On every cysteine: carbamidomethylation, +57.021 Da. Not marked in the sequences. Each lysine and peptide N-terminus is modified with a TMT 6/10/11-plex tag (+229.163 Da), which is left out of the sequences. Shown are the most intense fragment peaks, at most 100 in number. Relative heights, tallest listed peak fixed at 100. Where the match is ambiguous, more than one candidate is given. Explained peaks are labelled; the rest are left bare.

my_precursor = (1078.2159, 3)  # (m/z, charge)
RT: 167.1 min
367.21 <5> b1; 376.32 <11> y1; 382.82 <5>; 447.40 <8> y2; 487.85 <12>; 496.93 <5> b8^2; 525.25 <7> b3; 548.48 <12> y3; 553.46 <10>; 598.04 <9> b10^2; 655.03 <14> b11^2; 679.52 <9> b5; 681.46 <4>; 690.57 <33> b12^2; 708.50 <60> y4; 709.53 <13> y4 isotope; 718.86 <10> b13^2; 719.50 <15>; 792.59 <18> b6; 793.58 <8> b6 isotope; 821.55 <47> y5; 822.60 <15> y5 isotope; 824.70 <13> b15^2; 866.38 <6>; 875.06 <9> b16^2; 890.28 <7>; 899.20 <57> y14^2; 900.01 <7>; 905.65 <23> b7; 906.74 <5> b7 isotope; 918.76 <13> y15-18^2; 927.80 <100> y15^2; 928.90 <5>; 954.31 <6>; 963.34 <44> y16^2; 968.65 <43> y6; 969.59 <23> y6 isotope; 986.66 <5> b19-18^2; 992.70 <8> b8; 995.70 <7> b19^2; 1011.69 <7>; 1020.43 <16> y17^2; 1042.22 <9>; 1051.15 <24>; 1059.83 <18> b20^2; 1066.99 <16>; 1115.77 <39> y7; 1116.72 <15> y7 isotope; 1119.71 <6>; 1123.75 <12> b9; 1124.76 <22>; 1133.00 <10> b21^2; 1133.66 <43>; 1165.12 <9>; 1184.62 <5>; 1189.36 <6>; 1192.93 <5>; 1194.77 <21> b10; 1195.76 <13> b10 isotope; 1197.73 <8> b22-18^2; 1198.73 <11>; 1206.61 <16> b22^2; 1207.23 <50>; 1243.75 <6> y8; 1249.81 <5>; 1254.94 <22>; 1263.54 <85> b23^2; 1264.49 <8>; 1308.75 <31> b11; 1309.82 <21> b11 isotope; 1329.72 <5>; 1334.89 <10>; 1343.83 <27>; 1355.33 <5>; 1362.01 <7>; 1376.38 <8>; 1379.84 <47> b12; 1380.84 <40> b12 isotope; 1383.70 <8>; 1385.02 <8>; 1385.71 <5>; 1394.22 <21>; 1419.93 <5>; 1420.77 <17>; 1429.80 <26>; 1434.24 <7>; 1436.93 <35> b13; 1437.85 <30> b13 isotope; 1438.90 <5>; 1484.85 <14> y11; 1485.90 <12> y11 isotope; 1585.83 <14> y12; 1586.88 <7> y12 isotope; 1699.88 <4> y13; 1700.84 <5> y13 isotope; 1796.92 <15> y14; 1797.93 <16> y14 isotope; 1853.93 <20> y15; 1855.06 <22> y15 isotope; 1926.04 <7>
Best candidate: HTGPGILSMANAGPNTN(-17.03)GSQFFICTAK [likely, 70%]

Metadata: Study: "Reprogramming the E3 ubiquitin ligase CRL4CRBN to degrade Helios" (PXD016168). The sample was prepared from Homo sapiens. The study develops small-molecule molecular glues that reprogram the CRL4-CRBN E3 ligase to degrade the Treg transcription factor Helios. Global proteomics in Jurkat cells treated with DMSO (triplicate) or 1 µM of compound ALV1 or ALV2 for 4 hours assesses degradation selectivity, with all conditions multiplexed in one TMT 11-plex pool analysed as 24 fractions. Sample details: run type: fraction series; strain: Jurkat; material: cells; health: T-cell acute lymphoblastic leukemia cell line; time: 4 hours; tmt channels: vehicle (DMSO) x3, ALV1 1 µM, ALV2 1 µM; fraction: 17. Protease: trypsin. The spectra come from Orbitrap Fusion Lumos, and fragmentation was by CID. Expect fragment mass errors of up to 0.5 m/z.